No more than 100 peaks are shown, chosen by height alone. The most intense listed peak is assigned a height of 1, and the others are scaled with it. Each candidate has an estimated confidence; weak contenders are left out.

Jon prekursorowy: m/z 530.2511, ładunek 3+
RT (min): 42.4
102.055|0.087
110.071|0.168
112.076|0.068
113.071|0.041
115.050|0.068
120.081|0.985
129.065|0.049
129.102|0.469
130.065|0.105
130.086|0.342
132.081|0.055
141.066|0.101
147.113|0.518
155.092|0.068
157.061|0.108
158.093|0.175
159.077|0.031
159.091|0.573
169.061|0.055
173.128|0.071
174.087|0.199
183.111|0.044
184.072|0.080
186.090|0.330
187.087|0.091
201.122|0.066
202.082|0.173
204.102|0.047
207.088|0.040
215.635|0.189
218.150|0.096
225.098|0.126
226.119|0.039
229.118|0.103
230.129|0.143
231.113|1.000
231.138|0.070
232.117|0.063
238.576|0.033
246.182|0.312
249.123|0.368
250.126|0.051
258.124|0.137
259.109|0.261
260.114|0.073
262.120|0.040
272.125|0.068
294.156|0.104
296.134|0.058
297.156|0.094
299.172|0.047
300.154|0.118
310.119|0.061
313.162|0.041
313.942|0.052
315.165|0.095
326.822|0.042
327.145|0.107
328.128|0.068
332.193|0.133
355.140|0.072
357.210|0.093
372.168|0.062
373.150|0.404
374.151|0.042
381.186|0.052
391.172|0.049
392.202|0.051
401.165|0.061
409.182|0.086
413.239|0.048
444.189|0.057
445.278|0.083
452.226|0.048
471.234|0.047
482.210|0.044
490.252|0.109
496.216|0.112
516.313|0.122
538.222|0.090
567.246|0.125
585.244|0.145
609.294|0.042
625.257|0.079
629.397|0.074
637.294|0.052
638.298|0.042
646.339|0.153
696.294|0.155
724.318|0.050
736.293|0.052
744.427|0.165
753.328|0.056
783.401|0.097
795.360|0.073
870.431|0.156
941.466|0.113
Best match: EFNAWASHK[Formyl]DEVK
Confidence: good, 90%
Other possibilities: -
Modifications: formylation on K9; Molecular formula: C71H101N19O23; Matched intensity: 49%; Bond coverage: 7 of 12; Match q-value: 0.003; Precursor neutral mass: 1587.731 Da; Order taken from the database: E1-W5, D10-E11
Peak labels: 147.113 y1 | 246.182 y2 | 490.252 y4 | 646.339 y5 | 783.401 y6 | 392.202 y6²⁺ | 870.431 y7 | 941.466 y8 | 471.234 y8²⁺ | 129.102 y1-H2O | 130.086 y1-NH3 | 357.210 y3-H2O | 315.165 y5-NH3²⁺ | 259.109 b2-H2O | 373.150 b3-H2O | 444.189 b4-H2O | 102.055 a1 | 249.123 a2 | 296.134 internal-ASH | 372.168 internal-NAW | 381.186 internal-SHK[Formyl] | 401.165 internal-K[Formyl]DE | 409.182 internal-HK[Formyl]D | 452.226 internal-ASHK[Formyl] | 482.210 internal-WASH | 496.216 internal-SHK[Formyl]D | 538.222 internal-HK[Formyl]DE | 110.071 immonium H | 120.081 immonium F | 159.091 immonium W | 250.126 a2 13C | 260.114 b2-H2O 13C | 374.151 b3-H2O 13C

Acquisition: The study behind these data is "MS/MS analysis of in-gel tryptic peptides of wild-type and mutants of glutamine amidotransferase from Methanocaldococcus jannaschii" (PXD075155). The sample was sourced from Methanocaldococcus jannaschii. The study asks which residues near Asn109 catalyse its conversion to a stable succinimide in Methanocaldococcus jannaschii glutamine amidotransferase (MjGATase). Wild-type and single and double point-mutant proteins were purified, digested in-gel with trypsin and analysed by LC-MS/MS. The goal was to measure the proportions of intact Asn109, succinimide and Asp/isoAsp forms. Sample details: material: purified recombinant glutamine amidotransferase, in-gel tryptic peptides; genotype: D110N substitution. Cleavage enzyme: trypsin. Acquisition was done on Q Exactive HF.